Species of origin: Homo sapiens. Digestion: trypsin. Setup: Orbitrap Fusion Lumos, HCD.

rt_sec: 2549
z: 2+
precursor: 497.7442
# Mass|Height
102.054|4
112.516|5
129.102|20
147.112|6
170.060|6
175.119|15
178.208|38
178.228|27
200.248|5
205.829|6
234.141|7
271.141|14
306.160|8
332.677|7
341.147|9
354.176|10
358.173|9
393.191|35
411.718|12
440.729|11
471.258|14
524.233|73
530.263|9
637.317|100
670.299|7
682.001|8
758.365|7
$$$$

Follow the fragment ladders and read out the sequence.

Precursor neutral mass is 993.474 Da (m/z 497.7442, charge state 2+).

Take water plus a proton (19.018) as the start and read the y series from the C-terminus:
y1 175.119: +156.101 = R
y2 306.160: +131.041 = M
y3 393.191: +87.031 = S
y4 524.233: +131.042 = M
y5 637.317: +113.084 = L/I
Subtracting the last y ion from MH+: 357.16 = an unassigned stretch

b ions: N-terminus first, starting mass one proton (1.007):
b ion 358.173: +357.166 = an unassigned stretch
b ion 471.258: +113.085 = L/I

Partial sequence: <357.166>LMSMR. Each L may be isoleucine.

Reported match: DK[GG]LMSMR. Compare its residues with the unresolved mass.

DK[GG] accounts for the 357.166 gap (calc. 357.165).
Total: 993.474 Da calculated, 993.474 Da from the precursor.

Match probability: 99%
Ion assignments: 175.119 is y1 +R, 306.160 is y2 +M, 393.191 is y3 +S, 524.233 is y4 +M, 637.317 is y5 +L, 358.173 is b2 +DK[GG], 471.258 is b3 +L, 341.147 is b2-17